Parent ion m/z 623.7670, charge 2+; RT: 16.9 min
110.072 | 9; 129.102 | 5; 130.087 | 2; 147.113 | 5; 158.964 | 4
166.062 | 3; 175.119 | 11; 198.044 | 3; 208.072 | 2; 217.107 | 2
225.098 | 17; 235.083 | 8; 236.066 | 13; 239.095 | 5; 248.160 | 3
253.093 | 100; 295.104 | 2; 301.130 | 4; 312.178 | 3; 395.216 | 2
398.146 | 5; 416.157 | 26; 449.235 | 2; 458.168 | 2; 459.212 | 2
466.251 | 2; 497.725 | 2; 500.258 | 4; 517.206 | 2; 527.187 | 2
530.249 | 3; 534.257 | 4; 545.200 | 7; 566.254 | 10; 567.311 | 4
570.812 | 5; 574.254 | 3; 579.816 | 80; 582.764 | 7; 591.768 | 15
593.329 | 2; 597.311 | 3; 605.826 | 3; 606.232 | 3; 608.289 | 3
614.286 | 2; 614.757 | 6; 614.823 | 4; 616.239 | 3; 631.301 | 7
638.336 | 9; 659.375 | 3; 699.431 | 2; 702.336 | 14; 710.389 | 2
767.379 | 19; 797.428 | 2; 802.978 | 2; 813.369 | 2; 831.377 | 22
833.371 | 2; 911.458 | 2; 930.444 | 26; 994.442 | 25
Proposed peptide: DHYEATAM[Oxidation]HR (99%)
Mods: oxidation on M8
Formula: C51H75N17O18S
Monoisotopic mass: 1245.5197 Da
Precursor mass error: -0.2 ppm
Cleavages seen: 9 of 9
Source protein: 26S proteasome non-ATPase regulatory subunit 10 (PSMD10, O75832)
Protein's organism: Homo sapiens
Observed mass: 1245.519 Da
Assignments:
110.072  imm(H)
175.119  y1
225.098  a2
235.083  b2-H2O
253.093  b2
301.130  int. HY
312.178  y2
395.216  y3-CH4SO
398.146  b3-H2O
416.157  b3
459.212  y3
466.251  y4-CH4SO
497.725  y8++
517.206  a4
527.187  b4-H2O
530.249  y4
534.257  y9-CH4SO++
545.200  b4
566.254  y9++
591.768  precursor-CH4SO++
614.757  precursor-H2O++
616.239  b5
631.301  y5
638.336  y6-CH4SO
702.336  y6
767.379  y7-CH4SO
813.369  y7-H2O
831.377  y7
930.444  y8-CH4SO
994.442  y8

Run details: Species of origin: Homo sapiens. The study identifies PHF3 as a reader of the phosphorylated RNA polymerase II C-terminal domain and a regulator of transcription and mRNA stability. This dataset maps the PHF3 interactome: FLAG-tagged PHF3 was transiently expressed in HEK293T cells and immunoprecipitated with anti-FLAG beads, with empty-vector immunoprecipitations as controls, across several independent experiments. The sample: strain: HEK293T; material: cells (anti-FLAG immunoprecipitate); time: 48 h after transfection. Digest: trypsin. For these measurements the instrument was Q Exactive and fragmentation was done by HCD.